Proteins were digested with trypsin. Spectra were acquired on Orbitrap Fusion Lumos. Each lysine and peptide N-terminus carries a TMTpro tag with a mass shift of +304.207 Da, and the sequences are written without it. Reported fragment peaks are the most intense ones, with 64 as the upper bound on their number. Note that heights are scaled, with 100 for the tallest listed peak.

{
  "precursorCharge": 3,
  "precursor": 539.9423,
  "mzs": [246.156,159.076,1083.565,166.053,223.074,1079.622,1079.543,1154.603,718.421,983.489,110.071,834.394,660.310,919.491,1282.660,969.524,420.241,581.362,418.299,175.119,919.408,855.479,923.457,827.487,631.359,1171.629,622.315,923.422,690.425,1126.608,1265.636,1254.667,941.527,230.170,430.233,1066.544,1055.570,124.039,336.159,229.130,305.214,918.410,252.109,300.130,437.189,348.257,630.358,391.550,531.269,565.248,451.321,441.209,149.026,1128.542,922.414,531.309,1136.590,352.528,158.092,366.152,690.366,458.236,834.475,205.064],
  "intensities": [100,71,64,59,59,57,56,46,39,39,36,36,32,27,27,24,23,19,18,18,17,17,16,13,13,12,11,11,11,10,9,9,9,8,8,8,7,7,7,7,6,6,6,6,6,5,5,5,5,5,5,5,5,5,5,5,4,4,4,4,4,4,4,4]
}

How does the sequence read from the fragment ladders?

Precursor at m/z 539.9423 and 3+, hence neutral mass 1616.805 Da.

y ladder (C-terminus first), start = water + proton (19.018):
y1 166.053: +147.035 = M(+15.99)
y2 223.074: +57.021 = G
y3 336.159: +113.085 = L/I
Subtract the last y ion from the whole peptide (MH+): 1281.65 = an unresolved gap

b ions: N-terminus first, starting mass one proton (1.007):
b1 418.299: +417.292 = L/I with the terminal +304.21
b2 581.362: +163.063 = Y
b3 718.421: +137.059 = H
b4 855.479: +137.058 = H
b5 969.524: +114.045 = N
b6 1083.565: +114.041 = N
b7 1154.603: +71.038 = A
b8 1282.660: +128.057 = Q
From the final b ion to the full peptide (MH+, water subtracted): 317.14 = an unresolved gap

It matches LYHHNNAQLGM[Oxidation], which is 1616.805 Da by calculation. Caveat: nothing in these steps tells L from I.

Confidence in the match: almost certain
Fragment annotation: {"imm(H)": 110.071, "y2-CH4SO": 159.076, "y1": 166.053, "y2-H2O": 205.064, "y2": 223.074, "int. NNA": 300.130, "tag ion": 305.214, "y3": 336.159, "int. HNN": 366.152, "b1": 418.299, "int. HNNA": 437.189, "b2": 581.362, "a3": 690.425, "b3": 718.421, "a4": 827.487, "b4": 855.479, "a5": 941.527, "b5": 969.524, "a6": 1055.570, "b6-NH3": 1066.544, "b6": 1083.565, "a7": 1126.608, "b7-H2O": 1136.590, "b7": 1154.603, "a8": 1254.667, "b8-NH3": 1265.636, "b8": 1282.660}